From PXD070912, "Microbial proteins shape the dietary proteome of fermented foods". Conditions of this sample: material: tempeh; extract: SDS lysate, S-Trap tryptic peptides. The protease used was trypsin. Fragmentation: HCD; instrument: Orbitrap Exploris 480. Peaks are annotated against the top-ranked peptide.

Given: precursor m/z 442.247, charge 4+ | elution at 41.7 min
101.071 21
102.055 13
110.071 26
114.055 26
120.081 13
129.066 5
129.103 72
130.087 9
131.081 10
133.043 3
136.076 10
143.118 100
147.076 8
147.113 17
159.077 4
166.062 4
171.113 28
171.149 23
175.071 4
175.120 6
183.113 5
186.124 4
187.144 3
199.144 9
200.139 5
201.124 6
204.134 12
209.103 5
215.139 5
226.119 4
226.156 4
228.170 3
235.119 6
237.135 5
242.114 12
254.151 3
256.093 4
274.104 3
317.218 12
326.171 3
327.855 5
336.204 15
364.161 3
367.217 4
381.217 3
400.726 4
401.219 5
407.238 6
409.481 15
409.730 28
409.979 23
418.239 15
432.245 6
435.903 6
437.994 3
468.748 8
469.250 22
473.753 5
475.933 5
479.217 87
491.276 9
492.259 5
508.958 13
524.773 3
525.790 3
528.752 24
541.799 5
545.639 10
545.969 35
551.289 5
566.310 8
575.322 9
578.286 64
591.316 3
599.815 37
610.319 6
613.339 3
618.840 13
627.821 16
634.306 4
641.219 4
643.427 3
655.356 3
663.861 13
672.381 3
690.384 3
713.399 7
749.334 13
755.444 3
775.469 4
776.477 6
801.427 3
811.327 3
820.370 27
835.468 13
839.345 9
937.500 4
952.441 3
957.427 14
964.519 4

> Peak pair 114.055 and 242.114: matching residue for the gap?
The residue mass of glutamine (Q) is 128.059, which matches the gap of 128.059.

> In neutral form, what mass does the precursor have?
Mass (neutral) 1764.959 Da, computed as (m/z − 1.00728) × 4.

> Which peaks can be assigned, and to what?
y1-18 at 129.10; y10(2+) at 599.82; y7-17(2+) at 409.73; b1 at 114.06; Imm-H at 110.07; Imm-Q at 101.07; y1 at 147.11; y7(2+) at 418.24; y11(2+) at 663.86; y7 at 835.47; Imm-E at 102.06; y13(3+) at 508.96; Imm-F at 120.08; b2 at 242.11; y1-17 at 130.09; y12(2+) at 713.40; y5 at 610.32; internal KPHE at 492.26; y12(3+) at 475.93; y9(2+) at 551.29; y8-18(2+) at 473.75; y8 at 964.52; internal PHE at 364.16; y11-17(2+) at 655.36; b14-18(2+) at 801.43; y3 at 381.22; precursor-17(4+) at 437.99

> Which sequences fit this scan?
[Acetyl]-AQVVKPHEPKTQSFK (confidence 99%)
Likely also present: AVVVHADSDDLGK, charge 3, m/z 442.56; its peaks: b2 at 171.11; y2 at 204.13; y3 at 317.22; y4 at 432.25; y6 at 634.31; y7 at 749.33; y8 at 820.37; y9 at 957.43